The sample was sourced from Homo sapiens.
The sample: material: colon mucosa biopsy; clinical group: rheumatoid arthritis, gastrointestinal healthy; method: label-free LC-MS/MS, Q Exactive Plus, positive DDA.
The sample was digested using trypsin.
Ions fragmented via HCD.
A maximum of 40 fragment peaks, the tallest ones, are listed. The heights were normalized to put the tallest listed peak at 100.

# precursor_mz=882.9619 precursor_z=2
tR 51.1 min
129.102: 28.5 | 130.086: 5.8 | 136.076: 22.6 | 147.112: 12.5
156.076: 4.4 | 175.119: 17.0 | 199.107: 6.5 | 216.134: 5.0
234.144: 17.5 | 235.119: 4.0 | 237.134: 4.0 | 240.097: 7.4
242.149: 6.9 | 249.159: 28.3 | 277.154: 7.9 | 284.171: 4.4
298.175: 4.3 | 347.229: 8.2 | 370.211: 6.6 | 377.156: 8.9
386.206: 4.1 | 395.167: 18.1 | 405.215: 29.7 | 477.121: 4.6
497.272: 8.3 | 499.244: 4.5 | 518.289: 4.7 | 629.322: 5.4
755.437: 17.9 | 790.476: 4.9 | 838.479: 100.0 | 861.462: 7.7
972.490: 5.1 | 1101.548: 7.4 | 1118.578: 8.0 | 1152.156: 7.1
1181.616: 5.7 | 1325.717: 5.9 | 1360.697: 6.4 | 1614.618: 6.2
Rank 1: YLQLQQEKEQELSK as its M+1 isotope
Confidence: probable, 85%
Lower-ranked matches: something else [outside chance, 15%]
Mods: none | Chemical formula: C77H126N20O27 | Calculated mass: 1762.9101 Da | Protein match: Golgi integral membrane protein 4 (GOLIM4, O00461) | Taxon: Homo sapiens | Stretches of unproven order: Y1-L2, Q6-E7, K8-E11
Annotated peaks:
147.112  y1 +K
234.144  y2 +S
347.229  y3 +L
861.462  y7
1118.578  y9 +QE
277.154  b2 +YL
405.215  b3 +Q
518.289  b4 +L
129.102  y1-H2O
130.086  y1-NH3
216.134  y2-H2O
972.490  y8-H2O
1101.548  y9-NH3
629.322  b5-NH3
249.159  a2
370.211  internal QLQ
386.206  internal QEK
136.076  imm(Y)